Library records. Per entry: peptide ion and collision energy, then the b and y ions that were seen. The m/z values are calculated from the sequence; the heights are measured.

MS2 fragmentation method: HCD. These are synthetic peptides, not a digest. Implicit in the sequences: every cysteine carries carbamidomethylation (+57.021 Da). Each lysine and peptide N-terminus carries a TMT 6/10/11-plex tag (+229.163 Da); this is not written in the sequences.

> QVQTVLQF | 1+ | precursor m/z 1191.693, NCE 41
294.1448 2 y2
358.2288 100 b1
457.2972 42 b2
585.3558 63 b3
686.4034 30 b4
785.4719 4 b5
898.5559 2 b6

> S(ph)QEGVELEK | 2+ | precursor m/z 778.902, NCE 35
376.2757 100 y1
397.1686 44 b1
505.3183 41 y2
525.2272 4 b2
618.4024 55 y3
654.2697 21 b3
711.2912 8 b4
747.4450 52 y4
810.3596 10 b5
846.5134 12 y5
903.5349 44 y6
939.4022 9 b6
1032.5775 16 y7
1052.4863 3 b7
1160.6360 13 y8
1181.5288 4 b8

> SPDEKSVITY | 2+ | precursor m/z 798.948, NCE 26
283.1288 4 y2
317.2022 23 b1
508.2949 5 b5++
529.2819 23 b3
551.8109 9 b6++
601.3451 47 b7++
640.8504 5 y9++
657.8871 100 b8++
708.4109 66 b9++
939.5712 6 y6
1068.6139 26 y7
1201.6829 2 b7
1280.6936 26 y9
1314.7670 2 b8

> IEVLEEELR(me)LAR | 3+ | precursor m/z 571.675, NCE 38
175.1190 49 y1
246.1561 7 y2
265.1821 2 y4++
321.7241 91 y5++
343.2543 16 b1
359.2401 20 y3
386.2454 32 y6++
450.7667 37 y7++
472.2969 47 b2
515.2880 3 y8++
571.3653 100 b3
621.3643 18 y10++
642.4410 2 y5
677.8926 8 b9++
684.4493 38 b4
685.8856 23 y11++
734.4346 11 b10++
769.9532 19 b11++
813.4919 27 b5
900.5261 1 y7
942.5345 13 b6
1071.5771 15 b7
1142.6528 2 y9
1184.6611 2 b8
1354.7780 1 b9

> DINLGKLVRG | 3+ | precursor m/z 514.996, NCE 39
232.1404 6 y2
331.2088 6 y3
345.1971 47 b1
429.7898 12 y6++
458.2812 24 b2
486.3318 12 y7++
543.3533 18 y8++
550.3474 100 b6++
572.3242 53 b3
599.8953 82 y9++
606.8895 47 b7++
656.4236 18 b8++
685.4082 29 b4
858.5723 12 y6

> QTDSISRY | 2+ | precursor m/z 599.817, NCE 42
182.0812 10 y1
338.1823 6 y2
358.2288 2 b1
425.2143 4 y3
459.2765 15 b2
509.2800 11 b7++
538.2984 4 y4
574.3034 100 b3
625.3304 60 y5
661.3354 79 b4
740.3574 6 y6
774.4195 16 b5
861.4515 16 b6

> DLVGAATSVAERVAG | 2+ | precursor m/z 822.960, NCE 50
147.0764 1 y2
345.1971 100 b1
402.2459 10 y4
458.2812 29 b2
531.2885 2 y5
557.3496 15 b3
602.3256 2 y6
614.3711 26 b4
685.4082 26 b5
756.4453 11 b6
788.4261 2 y8
857.4930 3 b7
944.5250 2 b8
1300.7219 2 y14

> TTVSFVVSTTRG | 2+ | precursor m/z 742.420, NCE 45
232.1404 18 y2
331.2179 59 b1
333.1881 24 y3
432.2656 66 b2
434.2358 16 y4
521.2678 15 y5
531.3340 36 b3
618.3660 100 b4
620.3362 13 y6
765.4344 93 b5
864.5028 37 b6
866.4730 7 y8
953.5051 14 y9
963.5712 8 b7
1052.5735 8 y10
1153.6212 6 y11

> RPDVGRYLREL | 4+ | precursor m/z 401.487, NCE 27
132.1019 8 y1
193.6393 31 b1++
299.6791 76 b3++
304.1855 30 b6+++
377.7241 10 b5++
396.2346 7 b8+++
406.5594 13 y10+++
417.2456 22 y3
448.2684 8 b9+++
453.7614 34 y7++
503.2956 100 y8++
530.3297 13 y4
560.8091 14 y9++
609.3355 24 y10++
693.3930 15 y5

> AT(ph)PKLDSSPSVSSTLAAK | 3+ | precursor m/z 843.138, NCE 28
301.2073 5 b1
376.2757 17 y1
447.3128 15 y2
468.7696 5 b4++
482.2213 31 b2
518.3500 22 y3
525.3116 4 b5++
582.8251 29 b6++
595.3531 3 y10++
626.3411 4 b7++
631.4340 10 y4
669.8572 7 b8++
718.3835 2 b9++
732.4817 7 y5
761.8995 2 b10++
796.4407 2 y14++
819.5137 9 y6
854.9498 4 b12++
898.4658 2 b13++
906.5458 19 y7
1023.5960 100 y16++
1041.0502 5 b16++
1189.6990 8 y10
1276.7310 2 y11
1363.7631 9 y12

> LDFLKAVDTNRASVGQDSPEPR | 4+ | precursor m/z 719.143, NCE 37
175.1190 17 y1
272.1717 100 y2
343.2543 5 b1
458.2812 15 b2
498.2671 3 y4
538.3494 7 b5++
578.0101 2 b11+++
585.2991 29 y5
605.3496 3 b3
623.4022 6 b7++
680.9156 17 b8++
700.3260 2 y6
718.4337 2 b4
725.4160 1 b16+++
731.4395 2 b9++
757.3713 10 y14++
763.7583 20 b17+++
788.4610 2 b10++
806.0976 5 y20+++
825.1199 1 b19+++
868.1341 10 b20+++

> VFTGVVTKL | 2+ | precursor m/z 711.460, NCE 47
329.2386 100 b1
476.3070 31 b2
489.3598 16 y2
577.3547 16 b3
590.4075 18 y3
634.3762 40 b4
689.4759 10 y4
733.4446 22 b5
788.5443 2 y5
832.5130 7 b6
845.5658 4 y6
933.5607 2 b7
946.6135 2 y7
1093.6819 2 y8

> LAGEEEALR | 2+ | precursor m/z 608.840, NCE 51
175.1190 100 y1
288.2030 9 y2
343.2543 42 b1
359.2401 20 y3
414.2914 26 b2
471.3128 27 b3
488.2827 11 y4
600.3555 53 b4
617.3253 7 y5
729.3980 34 b5
803.3893 3 y7
858.4406 13 b6
874.4265 5 y8
929.4777 1 b7